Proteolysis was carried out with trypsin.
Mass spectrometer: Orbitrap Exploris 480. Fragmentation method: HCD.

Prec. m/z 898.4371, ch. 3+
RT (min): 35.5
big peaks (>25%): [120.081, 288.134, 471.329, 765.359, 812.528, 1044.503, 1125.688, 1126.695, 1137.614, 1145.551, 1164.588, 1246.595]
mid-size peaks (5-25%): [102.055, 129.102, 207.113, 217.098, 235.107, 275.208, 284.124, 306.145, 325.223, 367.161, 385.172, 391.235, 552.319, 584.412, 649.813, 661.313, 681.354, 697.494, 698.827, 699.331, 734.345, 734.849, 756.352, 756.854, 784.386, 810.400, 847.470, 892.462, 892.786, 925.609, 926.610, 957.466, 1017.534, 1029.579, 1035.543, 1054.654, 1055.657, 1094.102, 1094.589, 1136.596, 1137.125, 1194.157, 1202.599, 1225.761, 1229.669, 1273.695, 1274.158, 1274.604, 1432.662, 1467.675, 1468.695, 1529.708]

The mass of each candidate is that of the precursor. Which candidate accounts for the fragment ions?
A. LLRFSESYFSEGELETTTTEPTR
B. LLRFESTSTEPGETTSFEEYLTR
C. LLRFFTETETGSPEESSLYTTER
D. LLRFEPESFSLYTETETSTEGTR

Pick B, LLRFESTSTEPGETTSFEEYLTR.

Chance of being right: 99%
Fragment ions: 552.319: y4, 681.354: y5, 810.400: y6, 957.466: y7, 1044.503: y8, 1145.551: y9, 1246.595: y10, 1432.662: y12, 1529.708: y13, 765.359: y13²⁺, 847.470: b7, 1035.543: b9, 1164.588: b10, 756.352: y13-H2O²⁺, 756.854: y13-NH3²⁺, 1017.534: b9-H2O, 1136.596: a10, 284.124: int EPG, 385.172: int TEPG, 102.055: imm E, 120.081: imm F
Probably co-isolated: FSALSEAQGRDYAAVAELDIIPVKK [z=3] - 235.107: b2, 275.208: y2, 306.145: b3, 471.329: y4, 584.412: y5, 697.494: y6, 812.528: y7, 925.609: y8, 1054.654: y9, 1125.688: y10